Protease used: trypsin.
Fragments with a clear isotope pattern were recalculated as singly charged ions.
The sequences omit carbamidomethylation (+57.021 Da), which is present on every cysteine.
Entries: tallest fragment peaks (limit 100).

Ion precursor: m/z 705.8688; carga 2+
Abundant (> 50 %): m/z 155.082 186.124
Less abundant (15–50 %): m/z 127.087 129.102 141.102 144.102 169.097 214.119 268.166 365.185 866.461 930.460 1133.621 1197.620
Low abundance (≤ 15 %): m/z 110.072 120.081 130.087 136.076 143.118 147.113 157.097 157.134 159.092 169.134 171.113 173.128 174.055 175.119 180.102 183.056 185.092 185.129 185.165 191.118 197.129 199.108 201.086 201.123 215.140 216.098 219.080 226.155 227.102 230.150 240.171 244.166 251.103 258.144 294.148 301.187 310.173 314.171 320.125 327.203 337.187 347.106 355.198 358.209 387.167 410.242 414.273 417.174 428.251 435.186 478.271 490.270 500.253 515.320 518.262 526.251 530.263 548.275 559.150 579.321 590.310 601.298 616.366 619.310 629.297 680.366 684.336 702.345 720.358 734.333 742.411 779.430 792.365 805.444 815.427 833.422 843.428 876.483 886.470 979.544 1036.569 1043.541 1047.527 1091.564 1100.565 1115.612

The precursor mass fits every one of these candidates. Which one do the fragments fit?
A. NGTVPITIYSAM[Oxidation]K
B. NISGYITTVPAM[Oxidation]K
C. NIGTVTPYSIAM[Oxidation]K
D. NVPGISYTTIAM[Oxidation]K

D - NVPGISYTTIAM[Oxidation]K. b and y ions matched in the spectrum: 3 for A, 4 for B, 4 for C and 12 for D.

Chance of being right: 99%
Identified fragments: 186.12: a2 | 1133.62: y11-64 | 1197.62: y11 | 866.46: y8-64 | 930.46: y8 | 129.10: y1-18 | 268.17: int PGI | 365.19: y3 | 214.12: b2 | 147.11: y1 | 136.08: immonium Y | 1036.57: y10-64 | 1100.57: y10 | 294.15: y2 | 680.37: y6 | 616.37: y6-64 | 843.43: y7 | 779.43: y7-64 | 301.19: y3-64 | 355.20: int PGIS | 130.09: y1-17 | 579.32: y5 | 478.27: y4 | 619.31: int PGISYT | 979.54: y9-64 | 1043.54: y9 | 515.32: y5-64 | 230.15: y2-64 | 258.14: int GIS | 518.26: int PGISY | 590.31: y11-18^2 | 414.27: y4-64